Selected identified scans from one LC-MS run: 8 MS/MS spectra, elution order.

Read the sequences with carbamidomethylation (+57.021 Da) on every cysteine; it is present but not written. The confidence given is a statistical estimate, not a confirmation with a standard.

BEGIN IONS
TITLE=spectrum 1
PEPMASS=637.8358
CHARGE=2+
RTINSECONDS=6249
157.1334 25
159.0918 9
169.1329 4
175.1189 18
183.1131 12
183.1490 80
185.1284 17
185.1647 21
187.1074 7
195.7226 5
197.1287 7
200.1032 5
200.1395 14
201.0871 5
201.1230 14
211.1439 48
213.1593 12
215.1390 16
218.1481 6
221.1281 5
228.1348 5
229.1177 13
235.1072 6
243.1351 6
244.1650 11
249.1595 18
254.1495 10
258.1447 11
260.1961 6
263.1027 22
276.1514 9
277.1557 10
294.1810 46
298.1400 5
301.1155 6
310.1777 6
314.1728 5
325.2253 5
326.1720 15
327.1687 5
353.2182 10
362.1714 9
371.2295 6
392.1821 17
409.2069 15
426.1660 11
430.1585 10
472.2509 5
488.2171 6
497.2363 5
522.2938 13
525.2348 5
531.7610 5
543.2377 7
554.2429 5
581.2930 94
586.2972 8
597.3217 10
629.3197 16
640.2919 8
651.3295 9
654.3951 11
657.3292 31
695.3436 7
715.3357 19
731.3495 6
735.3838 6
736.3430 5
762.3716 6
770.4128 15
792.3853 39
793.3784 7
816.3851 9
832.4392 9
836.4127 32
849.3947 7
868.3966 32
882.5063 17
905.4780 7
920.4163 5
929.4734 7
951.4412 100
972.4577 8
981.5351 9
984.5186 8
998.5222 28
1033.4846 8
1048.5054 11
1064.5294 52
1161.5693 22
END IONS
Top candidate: IPIDGQEIDFK (99%)
Fragment ions: 183.15 -> a2; 201.12 -> internal-ID-CO; 211.14 -> b2; 215.14 -> internal-EI-CO; 229.12 -> internal-ID; 235.11 -> internal-DF-CO; 243.14 -> internal-EI; 263.10 -> internal-DF; 277.16 -> y2-NH3; 294.18 -> y2; 301.12 -> internal-DGQ; 326.17 -> y5²⁺; 392.18 -> y3-NH3; 409.21 -> y3; 430.16 -> internal-DGQE; 522.29 -> y4; 581.29 -> y10²⁺; 629.32 -> prec-NH3²⁺; 640.29 -> internal-PIDGQE; 651.33 -> y5; 736.34 -> b7-NH3; 762.37 -> y6-NH3; 836.41 -> y7; 951.44 -> y8; 1064.53 -> y9; 1161.57 -> y10

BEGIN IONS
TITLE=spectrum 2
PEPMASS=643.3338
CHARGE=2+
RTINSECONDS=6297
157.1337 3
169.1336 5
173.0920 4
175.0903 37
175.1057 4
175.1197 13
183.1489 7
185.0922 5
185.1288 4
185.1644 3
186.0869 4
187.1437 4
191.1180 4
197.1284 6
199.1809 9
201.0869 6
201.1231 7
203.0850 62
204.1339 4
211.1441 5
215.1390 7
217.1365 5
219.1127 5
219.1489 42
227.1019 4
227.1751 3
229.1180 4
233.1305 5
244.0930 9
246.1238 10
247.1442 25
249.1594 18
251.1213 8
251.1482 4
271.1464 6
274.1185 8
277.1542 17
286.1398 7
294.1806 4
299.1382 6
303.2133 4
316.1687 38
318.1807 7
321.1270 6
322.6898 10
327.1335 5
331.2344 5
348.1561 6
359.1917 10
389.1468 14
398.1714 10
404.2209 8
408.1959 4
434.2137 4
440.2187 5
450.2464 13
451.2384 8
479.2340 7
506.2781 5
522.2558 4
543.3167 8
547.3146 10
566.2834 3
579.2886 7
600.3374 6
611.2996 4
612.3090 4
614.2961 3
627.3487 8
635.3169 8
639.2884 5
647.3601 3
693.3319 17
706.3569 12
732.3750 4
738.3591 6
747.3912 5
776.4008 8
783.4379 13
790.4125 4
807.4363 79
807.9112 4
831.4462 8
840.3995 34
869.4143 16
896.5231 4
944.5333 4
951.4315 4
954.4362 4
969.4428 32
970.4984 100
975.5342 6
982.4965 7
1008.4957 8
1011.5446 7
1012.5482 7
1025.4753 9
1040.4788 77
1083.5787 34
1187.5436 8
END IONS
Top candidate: AMIYYPLTTGR (99%)
Fragment ions: 175.09 -> a2; 175.12 -> y1; 203.09 -> b2; 316.17 -> b3; 322.69 -> y6²⁺; 404.22 -> y7²⁺; 408.20 -> internal-MIY; 440.22 -> internal-IYY; 451.24 -> a4; 479.23 -> b4; 547.31 -> y5; 627.35 -> y6-NH3; 790.41 -> y7-NH3; 807.44 -> y7; 970.50 -> y8; 1083.58 -> y9
Probably co-isolated: VFAEFNEGFAR (2+, m/z 643.81): 247.14 -> b2; 318.18 -> b3; 450.25 -> y4; 579.29 -> y5; 693.33 -> y6; 840.40 -> y7; 969.44 -> y8; 1040.48 -> y9; 1187.54 -> y10

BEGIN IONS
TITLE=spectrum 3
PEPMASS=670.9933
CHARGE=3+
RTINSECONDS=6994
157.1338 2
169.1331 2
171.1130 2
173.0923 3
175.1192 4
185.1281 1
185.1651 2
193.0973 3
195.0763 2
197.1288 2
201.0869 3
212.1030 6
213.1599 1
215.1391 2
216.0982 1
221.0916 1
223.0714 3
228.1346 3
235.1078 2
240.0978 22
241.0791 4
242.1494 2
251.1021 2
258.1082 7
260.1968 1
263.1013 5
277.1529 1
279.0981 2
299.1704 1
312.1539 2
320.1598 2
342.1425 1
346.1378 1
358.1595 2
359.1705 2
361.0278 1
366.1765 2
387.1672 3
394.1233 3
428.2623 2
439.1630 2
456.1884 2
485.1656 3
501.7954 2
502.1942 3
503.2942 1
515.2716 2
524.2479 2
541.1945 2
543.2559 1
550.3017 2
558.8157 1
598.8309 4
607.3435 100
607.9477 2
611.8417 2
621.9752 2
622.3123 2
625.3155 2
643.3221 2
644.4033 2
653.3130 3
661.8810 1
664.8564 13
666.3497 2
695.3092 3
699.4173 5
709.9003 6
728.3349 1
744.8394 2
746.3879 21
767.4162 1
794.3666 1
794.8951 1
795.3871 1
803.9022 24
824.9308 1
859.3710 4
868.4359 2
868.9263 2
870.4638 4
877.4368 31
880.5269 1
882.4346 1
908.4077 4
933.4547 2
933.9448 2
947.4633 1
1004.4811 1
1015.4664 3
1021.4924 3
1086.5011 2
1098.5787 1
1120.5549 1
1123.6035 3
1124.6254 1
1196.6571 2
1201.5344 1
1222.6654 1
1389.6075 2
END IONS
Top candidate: EQFDYDPNFRPVSLAGR (99%)
Fragment ions: 157.13 -> internal-LA-CO; 169.13 -> internal-PV-CO; 175.12 -> y1; 185.13 -> internal-LA; 197.13 -> internal-PV; 212.10 -> internal-PN; 235.11 -> internal-FD-CO; 240.10 -> b2-H2O; 241.08 -> b2-NH3; 242.15 -> internal-LAG; 251.10 -> internal-DY-CO; 258.11 -> b2; 263.10 -> internal-FD; 279.10 -> internal-DY; 359.17 -> internal-PNF; 387.17 -> b3-H2O; 394.12 -> internal-DYD; 428.26 -> y8²⁺; 501.80 -> y9²⁺; 502.19 -> b4-H2O; 503.29 -> y5; 515.27 -> internal-PNFR; 541.19 -> internal-FDYD; 550.30 -> y10-NH3²⁺; 558.82 -> y10²⁺; 598.83 -> y11-NH3²⁺; 607.34 -> y11²⁺; 664.86 -> y12²⁺; 699.42 -> y7; 746.39 -> y13²⁺; 794.90 -> y14-H2O²⁺; 795.39 -> y14-NH3²⁺; 803.90 -> y14²⁺; 868.44 -> y15-H2O²⁺; 868.93 -> y15-NH3²⁺; 877.44 -> y15²⁺; 1196.66 -> y11-NH3
Probably co-isolated: GLGIAIVSTDAGVMTDHEAR (3+, m/z 671.67): 171.11 -> b2; 228.13 -> b3; 728.33 -> y6; 859.37 -> y7; 1015.47 -> y9; 1086.50 -> y10; 1201.53 -> y11; 1389.61 -> y13

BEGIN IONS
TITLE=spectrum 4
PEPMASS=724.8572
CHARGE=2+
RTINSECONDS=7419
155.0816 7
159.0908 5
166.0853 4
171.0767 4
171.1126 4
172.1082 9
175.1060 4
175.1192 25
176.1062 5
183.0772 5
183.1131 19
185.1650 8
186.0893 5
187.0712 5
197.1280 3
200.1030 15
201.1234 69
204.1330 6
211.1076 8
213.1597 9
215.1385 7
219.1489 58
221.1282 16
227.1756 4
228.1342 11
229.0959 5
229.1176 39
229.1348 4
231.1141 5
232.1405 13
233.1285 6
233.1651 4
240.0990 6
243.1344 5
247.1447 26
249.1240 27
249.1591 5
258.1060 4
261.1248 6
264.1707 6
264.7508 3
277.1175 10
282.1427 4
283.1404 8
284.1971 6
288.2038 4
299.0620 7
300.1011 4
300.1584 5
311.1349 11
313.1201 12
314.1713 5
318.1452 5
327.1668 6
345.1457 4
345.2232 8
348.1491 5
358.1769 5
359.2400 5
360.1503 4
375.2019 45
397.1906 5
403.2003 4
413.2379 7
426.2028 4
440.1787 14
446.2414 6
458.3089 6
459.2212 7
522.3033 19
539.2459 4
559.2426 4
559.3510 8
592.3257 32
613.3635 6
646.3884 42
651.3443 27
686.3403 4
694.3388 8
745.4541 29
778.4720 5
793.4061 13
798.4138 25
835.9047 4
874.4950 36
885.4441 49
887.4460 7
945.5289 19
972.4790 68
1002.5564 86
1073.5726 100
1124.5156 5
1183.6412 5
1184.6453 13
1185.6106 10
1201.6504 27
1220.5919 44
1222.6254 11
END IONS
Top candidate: EVFTSSFEYAIR (99%)
Fragment ions: 175.12 -> y1; 201.12 -> a2; 211.11 -> b2-H2O; 229.12 -> b2; 288.20 -> y2; 358.18 -> b3-H2O; 359.24 -> y3; 440.18 -> internal-FEY; 459.22 -> b4-H2O; 522.30 -> y4; 651.34 -> y5; 798.41 -> y6; 885.44 -> y7; 972.48 -> y8; 1220.59 -> y10
Probably co-isolated: FVQAGAEVSTLLGR (2+, m/z 724.40): 232.14 -> y2; 247.14 -> b2; 345.22 -> y3; 375.20 -> b3; 446.24 -> b4; 458.31 -> y4; 646.39 -> y6; 745.45 -> y7; 874.50 -> y8; 1002.56 -> y10; 1201.65 -> y12

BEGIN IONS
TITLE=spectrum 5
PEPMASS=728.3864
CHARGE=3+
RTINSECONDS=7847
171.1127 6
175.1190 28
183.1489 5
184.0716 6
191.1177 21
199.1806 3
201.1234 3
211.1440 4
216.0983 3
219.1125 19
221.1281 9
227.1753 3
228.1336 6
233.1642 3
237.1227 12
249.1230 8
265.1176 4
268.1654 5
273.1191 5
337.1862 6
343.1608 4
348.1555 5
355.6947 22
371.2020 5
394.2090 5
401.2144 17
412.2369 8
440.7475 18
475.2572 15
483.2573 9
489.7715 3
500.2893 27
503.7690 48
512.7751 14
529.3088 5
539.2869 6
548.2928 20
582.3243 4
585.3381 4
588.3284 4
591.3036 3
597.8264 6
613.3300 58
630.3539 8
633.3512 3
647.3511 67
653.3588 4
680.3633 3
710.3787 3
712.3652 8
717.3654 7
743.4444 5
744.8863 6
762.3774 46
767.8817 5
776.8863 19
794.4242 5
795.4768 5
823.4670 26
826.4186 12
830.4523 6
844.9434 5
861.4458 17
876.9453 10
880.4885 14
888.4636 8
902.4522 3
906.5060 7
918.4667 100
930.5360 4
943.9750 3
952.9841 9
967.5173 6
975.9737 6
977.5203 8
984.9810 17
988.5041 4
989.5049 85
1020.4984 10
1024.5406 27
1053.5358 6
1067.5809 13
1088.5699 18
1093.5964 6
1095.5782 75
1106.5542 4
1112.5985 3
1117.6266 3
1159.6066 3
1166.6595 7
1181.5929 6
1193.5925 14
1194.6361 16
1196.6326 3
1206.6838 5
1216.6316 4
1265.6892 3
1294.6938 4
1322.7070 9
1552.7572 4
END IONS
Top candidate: RVDELPLGSGAVAGVDFPLDR (99%)
Fragment ions: 171.11 -> internal-LG; 175.12 -> y1; 183.15 -> internal-LP-CO; 211.14 -> internal-LP; 216.10 -> internal-SGA; 228.13 -> internal-GAV; 268.17 -> internal-PLG; 273.12 -> y2-NH3; 343.16 -> internal-AGVD; 355.69 -> b6²⁺; 371.20 -> b3; 412.24 -> b7²⁺; 440.75 -> b8²⁺; 475.26 -> b9-H2O²⁺; 483.26 -> y4-NH3; 503.77 -> b10-H2O²⁺; 512.78 -> b10²⁺; 539.29 -> b11-H2O²⁺; 548.29 -> b11²⁺; 585.34 -> a5; 597.83 -> b12²⁺; 613.33 -> b5; 633.35 -> b13²⁺; 647.35 -> y5; 710.38 -> b6; 762.38 -> y6; 795.48 -> a7; 823.47 -> b7; 861.45 -> y7; 880.49 -> b8; 918.47 -> y8; 967.52 -> b9; 989.50 -> y9; 1024.54 -> b10; 1067.58 -> a11; 1088.57 -> y10; 1095.58 -> b11; 1159.61 -> y11; 1166.66 -> a12; 1194.64 -> b12; 1216.63 -> y12; 1265.69 -> b13; 1322.71 -> b14

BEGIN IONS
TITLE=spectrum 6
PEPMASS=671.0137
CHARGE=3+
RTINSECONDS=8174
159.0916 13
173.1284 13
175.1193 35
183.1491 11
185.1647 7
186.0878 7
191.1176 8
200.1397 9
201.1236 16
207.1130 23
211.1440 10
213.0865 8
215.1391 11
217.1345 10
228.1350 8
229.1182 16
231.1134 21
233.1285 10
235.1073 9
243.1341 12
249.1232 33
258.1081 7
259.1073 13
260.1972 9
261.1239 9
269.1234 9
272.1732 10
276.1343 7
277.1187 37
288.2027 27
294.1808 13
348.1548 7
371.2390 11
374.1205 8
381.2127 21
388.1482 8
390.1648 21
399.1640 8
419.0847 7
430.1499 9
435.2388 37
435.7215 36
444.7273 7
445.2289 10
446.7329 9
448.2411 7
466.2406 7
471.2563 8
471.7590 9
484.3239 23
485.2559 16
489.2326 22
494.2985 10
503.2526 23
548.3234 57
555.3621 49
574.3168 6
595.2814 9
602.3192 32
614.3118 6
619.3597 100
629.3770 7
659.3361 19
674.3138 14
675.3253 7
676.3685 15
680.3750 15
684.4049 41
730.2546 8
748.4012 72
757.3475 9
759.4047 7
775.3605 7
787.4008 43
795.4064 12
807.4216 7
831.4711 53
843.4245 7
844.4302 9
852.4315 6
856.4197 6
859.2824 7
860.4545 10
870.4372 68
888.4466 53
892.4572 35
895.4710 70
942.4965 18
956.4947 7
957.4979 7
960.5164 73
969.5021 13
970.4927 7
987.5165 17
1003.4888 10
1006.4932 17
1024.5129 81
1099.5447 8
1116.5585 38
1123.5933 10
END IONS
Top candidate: LPYEVGQTVEFEALM(ox)LR (98%)
Fragment ions: 173.13 -> internal-TV-CO; 175.12 -> y1; 183.15 -> a2; 186.09 -> internal-GQ; 201.12 -> internal-TV; 211.14 -> b2; 229.12 -> internal-EV; 233.13 -> internal-PY-CO; 249.12 -> internal-EF-CO; 259.11 -> internal-EF-H2O; 261.12 -> internal-PY; 277.12 -> internal-EF; 288.20 -> y2; 348.15 -> internal-FEA; 371.24 -> y3-CH4SO; 390.16 -> internal-PYE; 435.24 -> y3; 448.24 -> y7²⁺; 484.32 -> y4-CH4SO; 489.23 -> internal-PYEV; 503.25 -> b4; 548.32 -> y4; 555.36 -> y5-CH4SO; 602.32 -> b5; 619.36 -> y5; 659.34 -> b6; 674.31 -> internal-PYEVGQ; 684.40 -> y6-CH4SO; 748.40 -> y6; 759.40 -> a7; 787.40 -> b7; 831.47 -> y7-CH4SO; 860.45 -> a8; 870.44 -> b8-H2O; 888.45 -> b8; 895.47 -> y7; 960.52 -> y8-CH4SO; 969.50 -> b9-H2O; 970.49 -> b9-NH3; 987.52 -> b9; 1024.51 -> y8; 1116.56 -> b10; 1123.59 -> y9

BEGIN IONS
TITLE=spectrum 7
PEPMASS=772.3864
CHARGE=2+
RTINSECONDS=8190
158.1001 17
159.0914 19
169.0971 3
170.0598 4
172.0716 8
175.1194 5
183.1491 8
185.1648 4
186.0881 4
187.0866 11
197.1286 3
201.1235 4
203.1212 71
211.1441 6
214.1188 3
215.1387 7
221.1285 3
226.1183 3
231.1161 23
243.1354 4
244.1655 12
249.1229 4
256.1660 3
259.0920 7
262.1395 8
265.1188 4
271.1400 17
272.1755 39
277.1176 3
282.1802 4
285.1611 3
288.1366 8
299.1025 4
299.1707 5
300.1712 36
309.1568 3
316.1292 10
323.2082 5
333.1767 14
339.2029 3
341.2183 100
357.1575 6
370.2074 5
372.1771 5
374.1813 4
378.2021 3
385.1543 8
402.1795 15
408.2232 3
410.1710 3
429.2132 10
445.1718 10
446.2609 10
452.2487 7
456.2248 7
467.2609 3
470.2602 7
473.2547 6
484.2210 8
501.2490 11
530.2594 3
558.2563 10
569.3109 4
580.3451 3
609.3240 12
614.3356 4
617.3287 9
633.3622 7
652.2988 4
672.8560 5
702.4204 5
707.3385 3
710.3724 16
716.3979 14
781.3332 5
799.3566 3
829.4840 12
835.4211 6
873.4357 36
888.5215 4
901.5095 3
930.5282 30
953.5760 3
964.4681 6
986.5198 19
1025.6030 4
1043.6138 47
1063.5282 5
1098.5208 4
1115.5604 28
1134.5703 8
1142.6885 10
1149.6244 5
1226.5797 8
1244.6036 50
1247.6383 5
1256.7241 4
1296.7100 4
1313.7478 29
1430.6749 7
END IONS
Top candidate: IWEEIYTYIADK (99%)
Fragment ions: 159.09 -> immonium W; 262.14 -> y2; 272.18 -> a2; 300.17 -> b2; 333.18 -> y3; 372.18 -> internal-EEI; 378.20 -> internal-IYT; 429.21 -> b3; 445.17 -> internal-WEE; 446.26 -> y4; 530.26 -> a4; 558.26 -> b4; 609.32 -> y5; 707.34 -> y11-NH3²⁺; 710.37 -> y6; 873.44 -> y7; 986.52 -> y8; 1098.52 -> b8; 1115.56 -> y9; 1244.60 -> y10; 1430.67 -> y11
Probably co-isolated: MVGNVLTIVFEPPK (2+, m/z 772.43): 231.12 -> b2; 244.17 -> y2; 288.14 -> b3; 341.22 -> y3; 402.18 -> b4; 470.26 -> y4; 501.25 -> b5; 614.34 -> b6; 617.33 -> y5; 716.40 -> y6; 829.48 -> y7; 930.53 -> y8; 1043.61 -> y9; 1142.69 -> y10; 1256.72 -> y11; 1313.75 -> y12

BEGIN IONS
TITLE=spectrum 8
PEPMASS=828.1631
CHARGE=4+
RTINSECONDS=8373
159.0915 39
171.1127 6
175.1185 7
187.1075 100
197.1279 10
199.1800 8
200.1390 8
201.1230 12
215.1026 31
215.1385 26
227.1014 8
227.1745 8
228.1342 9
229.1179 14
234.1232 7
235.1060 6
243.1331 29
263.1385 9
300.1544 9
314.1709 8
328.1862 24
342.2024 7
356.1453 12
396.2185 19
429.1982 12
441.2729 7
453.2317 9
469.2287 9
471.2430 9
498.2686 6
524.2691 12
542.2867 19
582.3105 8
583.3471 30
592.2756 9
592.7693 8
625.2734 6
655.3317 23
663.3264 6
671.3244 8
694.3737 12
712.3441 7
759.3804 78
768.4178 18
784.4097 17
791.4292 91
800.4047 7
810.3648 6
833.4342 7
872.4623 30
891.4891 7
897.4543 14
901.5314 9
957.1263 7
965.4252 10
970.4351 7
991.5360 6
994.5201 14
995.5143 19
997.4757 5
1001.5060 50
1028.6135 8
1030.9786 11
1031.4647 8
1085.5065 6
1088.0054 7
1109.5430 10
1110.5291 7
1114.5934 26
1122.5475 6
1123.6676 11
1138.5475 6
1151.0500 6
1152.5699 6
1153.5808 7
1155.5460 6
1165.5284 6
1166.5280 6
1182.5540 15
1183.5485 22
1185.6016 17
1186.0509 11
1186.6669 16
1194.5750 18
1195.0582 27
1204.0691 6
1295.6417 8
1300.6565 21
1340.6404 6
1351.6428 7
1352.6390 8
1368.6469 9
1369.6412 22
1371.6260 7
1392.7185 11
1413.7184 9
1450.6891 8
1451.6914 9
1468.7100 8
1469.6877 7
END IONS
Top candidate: DVLIGAVMEHIEEAGVHSGDSATSIPPYSLSK (90%)
Fragment ions: 187.11 -> a2; 215.10 -> b2; 228.13 -> internal-GAV; 328.19 -> b3; 396.22 -> y7²⁺; 441.27 -> b4; 524.27 -> b10-H2O²⁺; 582.31 -> y11²⁺; 694.37 -> y6; 791.43 -> y7; 957.13 -> y28³⁺; 991.54 -> y9; 1151.05 -> b23-H2O²⁺; 1194.58 -> b24-H2O²⁺
Probably co-isolated: EILDALEIPNEIMR (2+, m/z 828.44): 175.12 -> y1; 243.13 -> b2; 471.24 -> b4; 759.38 -> y6; 784.41 -> b7; 872.46 -> y7; 1001.51 -> y8; 1114.59 -> y9; 1300.66 -> y11

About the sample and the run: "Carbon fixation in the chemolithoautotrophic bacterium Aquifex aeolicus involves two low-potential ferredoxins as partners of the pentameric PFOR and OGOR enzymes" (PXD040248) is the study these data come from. Material from Aquifex aeolicus was analysed. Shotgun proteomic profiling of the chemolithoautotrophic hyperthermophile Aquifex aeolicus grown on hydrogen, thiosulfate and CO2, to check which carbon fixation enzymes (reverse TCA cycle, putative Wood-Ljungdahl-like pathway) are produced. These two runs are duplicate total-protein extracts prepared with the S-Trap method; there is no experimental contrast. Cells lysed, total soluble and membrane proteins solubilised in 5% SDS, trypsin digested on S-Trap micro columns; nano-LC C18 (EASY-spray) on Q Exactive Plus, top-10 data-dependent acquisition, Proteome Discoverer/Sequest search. The sample: strain: VF5; material: cells; medium: SME mineral medium with thiosulfate under H2/CO2; time: late exponential phase; extract: total protein extract (5% SDS), S-Trap digestion. Digest: trypsin. The experiment used HCD for fragmentation.